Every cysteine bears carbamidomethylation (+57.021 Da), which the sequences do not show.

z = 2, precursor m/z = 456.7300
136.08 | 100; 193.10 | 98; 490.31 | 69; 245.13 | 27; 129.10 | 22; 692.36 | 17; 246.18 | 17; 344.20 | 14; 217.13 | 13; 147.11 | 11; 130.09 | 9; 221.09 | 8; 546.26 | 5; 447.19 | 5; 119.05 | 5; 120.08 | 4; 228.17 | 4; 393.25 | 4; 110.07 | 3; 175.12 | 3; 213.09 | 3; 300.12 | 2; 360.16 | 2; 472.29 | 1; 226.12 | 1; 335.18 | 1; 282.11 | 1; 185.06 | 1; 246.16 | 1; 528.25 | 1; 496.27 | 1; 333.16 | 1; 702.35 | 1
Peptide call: GYSDPFVK [very high]
Mods: none
Elemental formula: C43H61N9O13
Calculated monoisotopic mass: 911.4389 Da
Mass error: +7.2 ppm
Bonds covered: 5 of 7
Order not fixed by the main ion series: G1-Y2, S3-D4
Peaks accounted for:
| m/z | ion |
|---|---|
| 120.08 | immonium F |
| 129.10 | y(1)-18 |
| 130.09 | y(1)-17 |
| 136.08 | immonium Y |
| 147.11 | y(1) |
| 193.10 | a(2) |
| 213.09 | internal DP |
| 217.13 | internal PF-28 |
| 221.09 | b(2) |
| 228.17 | y(2)-18 |
| 245.13 | internal PF |
| 246.18 | y(2) |
| 282.11 | internal SDP-18 |
| 300.12 | internal SDP |
| 344.20 | internal PFV |
| 360.16 | internal DPF |
| 393.25 | y(3) |
| 447.19 | internal SDPF |
| 472.29 | y(4)-18 |
| 490.31 | y(4) |
| 692.36 | y(6) |

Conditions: The sample was taken from Homo sapiens. Fragmented by HCD.